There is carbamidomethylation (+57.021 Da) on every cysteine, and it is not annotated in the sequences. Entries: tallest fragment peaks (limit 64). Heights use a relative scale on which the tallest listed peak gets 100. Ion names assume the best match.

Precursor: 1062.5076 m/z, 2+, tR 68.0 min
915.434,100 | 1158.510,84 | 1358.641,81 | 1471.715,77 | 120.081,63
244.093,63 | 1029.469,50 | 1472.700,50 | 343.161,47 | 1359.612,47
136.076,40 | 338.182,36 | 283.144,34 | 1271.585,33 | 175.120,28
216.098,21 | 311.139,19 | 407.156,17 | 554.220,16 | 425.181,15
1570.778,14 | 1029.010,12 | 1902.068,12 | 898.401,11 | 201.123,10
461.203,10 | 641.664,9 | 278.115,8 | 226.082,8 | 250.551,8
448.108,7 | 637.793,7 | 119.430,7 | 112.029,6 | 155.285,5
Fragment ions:
175.120  y1 +R
338.182  y2 +Y
915.434  y7
1029.469  y8 +N
1158.510  y9 +E
1271.585  y10 +I
1358.641  y11 +S
1471.715  y12 +L
1570.778  y13 +V
311.139  b2 +FY
425.181  b3 +N
554.220  b4 +E
898.401  y7-NH3
283.144  a2
201.123  internal-LS
216.098  internal-NE-CO
226.082  internal-NE-H2O
244.093  internal-NE
278.115  internal-YN
343.161  internal-NEV
407.156  internal-YNE
120.081  Imm-F
136.076  Imm-Y
First choice: FYNEVLSIENPGFFEYR, very strong
Modifications: none
Molecular formula: C101H138N22O29
Monoisotopic mass: 2123.0000 Da
Precursor mass error: +0.3 ppm
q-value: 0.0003
Protein match: Lipoprotein (TPE_0546, S5ZKE5)

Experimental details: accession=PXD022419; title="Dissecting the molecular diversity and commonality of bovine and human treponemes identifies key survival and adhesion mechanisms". Sample conditions: organism: Treponema pedis; material: cell pellet. The enzyme used for digestion was trypsin. Instrument of acquisition: Q Exactive.